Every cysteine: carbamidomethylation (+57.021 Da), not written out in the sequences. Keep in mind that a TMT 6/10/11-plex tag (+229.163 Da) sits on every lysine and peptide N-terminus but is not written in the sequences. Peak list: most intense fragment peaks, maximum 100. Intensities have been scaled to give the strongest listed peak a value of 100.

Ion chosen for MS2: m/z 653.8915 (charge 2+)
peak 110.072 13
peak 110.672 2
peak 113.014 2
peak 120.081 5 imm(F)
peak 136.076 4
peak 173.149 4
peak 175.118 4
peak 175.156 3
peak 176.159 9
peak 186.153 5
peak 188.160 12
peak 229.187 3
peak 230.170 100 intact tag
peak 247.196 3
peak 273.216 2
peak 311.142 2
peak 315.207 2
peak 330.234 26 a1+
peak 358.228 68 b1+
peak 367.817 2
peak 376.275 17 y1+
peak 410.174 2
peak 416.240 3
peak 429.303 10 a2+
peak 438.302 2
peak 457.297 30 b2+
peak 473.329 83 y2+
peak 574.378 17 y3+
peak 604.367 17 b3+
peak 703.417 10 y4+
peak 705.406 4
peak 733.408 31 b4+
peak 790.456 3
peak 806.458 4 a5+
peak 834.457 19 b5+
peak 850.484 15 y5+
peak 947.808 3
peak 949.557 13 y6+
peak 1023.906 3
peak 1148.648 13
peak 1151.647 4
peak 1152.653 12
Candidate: QVFETPK
Confidence in the match: confident, 99%
Mods: only the fixed ones; Formula: C55[13C]8H101N11[15N]2O16; Calculated monoisotopic mass: 1305.7698 Da; Matched intensity: 79%; Backbone bonds with an ion: 6 of 6; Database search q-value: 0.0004; From protein: Serine/threonine-protein kinase 33 (STK33, Q9BYT3); Precursor neutral mass: 1305.768 Da

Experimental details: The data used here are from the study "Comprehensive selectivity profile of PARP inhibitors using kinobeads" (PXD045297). The sample comes from Homo sapiens. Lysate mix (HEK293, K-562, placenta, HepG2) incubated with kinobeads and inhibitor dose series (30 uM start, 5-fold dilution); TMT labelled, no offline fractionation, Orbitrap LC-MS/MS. Recorded for this sample: material: lysate mix of HEK293, K-562, HepG2 cells and placenta; method: kinobeads pull-down, TMT labelled. Proteolysis: trypsin.